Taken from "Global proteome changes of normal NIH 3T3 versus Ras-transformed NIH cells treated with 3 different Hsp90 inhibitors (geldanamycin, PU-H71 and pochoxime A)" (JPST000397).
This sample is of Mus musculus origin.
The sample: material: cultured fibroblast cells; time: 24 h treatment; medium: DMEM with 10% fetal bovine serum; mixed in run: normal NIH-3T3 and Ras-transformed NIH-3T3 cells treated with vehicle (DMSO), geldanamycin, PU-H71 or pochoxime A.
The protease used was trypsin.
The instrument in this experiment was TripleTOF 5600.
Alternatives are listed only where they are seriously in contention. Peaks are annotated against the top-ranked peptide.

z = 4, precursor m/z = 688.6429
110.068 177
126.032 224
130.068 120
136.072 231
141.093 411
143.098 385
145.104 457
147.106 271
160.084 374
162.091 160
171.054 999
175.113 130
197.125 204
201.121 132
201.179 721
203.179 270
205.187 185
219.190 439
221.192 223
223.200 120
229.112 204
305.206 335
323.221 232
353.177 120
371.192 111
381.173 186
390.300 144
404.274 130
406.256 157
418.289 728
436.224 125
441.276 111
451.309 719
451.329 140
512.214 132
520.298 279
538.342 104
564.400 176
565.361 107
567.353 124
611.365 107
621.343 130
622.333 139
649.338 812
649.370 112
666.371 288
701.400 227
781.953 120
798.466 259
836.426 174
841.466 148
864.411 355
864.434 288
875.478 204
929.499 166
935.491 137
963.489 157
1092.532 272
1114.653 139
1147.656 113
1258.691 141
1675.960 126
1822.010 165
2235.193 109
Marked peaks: 451.31 y1, 538.34 y2, 701.40 y3, 567.35 y4++, 781.95 y8++, 1675.96 y9, 418.29 b1, 798.47 b5, 929.50 b6, 1258.69 b9-H2O, 390.30 a1, 136.07 immonium Y, 305.21 cleaved tag
First choice: (itraq8)-IPPGEMFLSEVNK(itraq8)YSK(itraq8) [very likely]
Calculated monoisotopic mass: 2750.5445 Da
Intensity explained: 22%
Backbone bonds with an ion: 9 of 15
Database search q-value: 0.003
Residues whose order the peaks leave open: P2-E5, S9-N12